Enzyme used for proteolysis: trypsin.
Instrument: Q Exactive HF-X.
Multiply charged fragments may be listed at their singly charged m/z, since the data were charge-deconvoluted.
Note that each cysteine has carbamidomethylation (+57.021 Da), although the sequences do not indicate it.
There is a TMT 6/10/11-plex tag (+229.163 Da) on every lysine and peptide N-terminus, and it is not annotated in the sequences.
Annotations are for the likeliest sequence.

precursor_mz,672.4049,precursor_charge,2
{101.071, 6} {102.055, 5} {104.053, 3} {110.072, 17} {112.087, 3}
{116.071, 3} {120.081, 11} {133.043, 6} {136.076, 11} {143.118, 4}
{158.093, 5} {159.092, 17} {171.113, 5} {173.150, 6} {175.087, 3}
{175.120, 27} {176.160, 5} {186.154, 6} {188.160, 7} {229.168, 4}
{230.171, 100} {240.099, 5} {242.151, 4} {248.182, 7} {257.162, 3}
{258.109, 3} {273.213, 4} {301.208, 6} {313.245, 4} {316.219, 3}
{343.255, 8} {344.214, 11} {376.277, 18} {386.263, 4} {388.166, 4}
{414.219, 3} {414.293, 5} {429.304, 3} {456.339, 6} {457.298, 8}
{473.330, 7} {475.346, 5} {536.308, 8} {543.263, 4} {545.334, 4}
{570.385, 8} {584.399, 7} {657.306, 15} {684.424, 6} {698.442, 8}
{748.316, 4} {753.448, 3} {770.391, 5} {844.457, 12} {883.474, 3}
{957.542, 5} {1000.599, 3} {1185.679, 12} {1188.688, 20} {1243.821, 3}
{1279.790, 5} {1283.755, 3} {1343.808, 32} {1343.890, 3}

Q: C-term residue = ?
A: Residue: arginine (R).

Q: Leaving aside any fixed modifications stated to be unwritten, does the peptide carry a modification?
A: No, nothing to report.

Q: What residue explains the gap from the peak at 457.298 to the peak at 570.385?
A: The gap is 113.087, which matches leucine or isoleucine (L/I), residue mass 113.084.

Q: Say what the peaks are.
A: 175.120 [y1] | 1000.599 [y8] | 344.214 [b1] | 457.298 [b2] | 570.385 [b3] | 684.424 [b4] | 844.457 [b5] | 957.542 [b6] | 158.093 [y1-17] | 257.162 [y2-17] | 316.219 [a1] | 429.304 [a2] | 1343.808 [p] | 112.087 [immonium R-17] | 133.043 [immonium C(cam)] | 230.171 [whole tag]

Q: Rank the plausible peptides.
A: NLLNCLIVR [99%]

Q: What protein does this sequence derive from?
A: Cullin-7 (CUL7, Q14999), residues 1565 to 1573.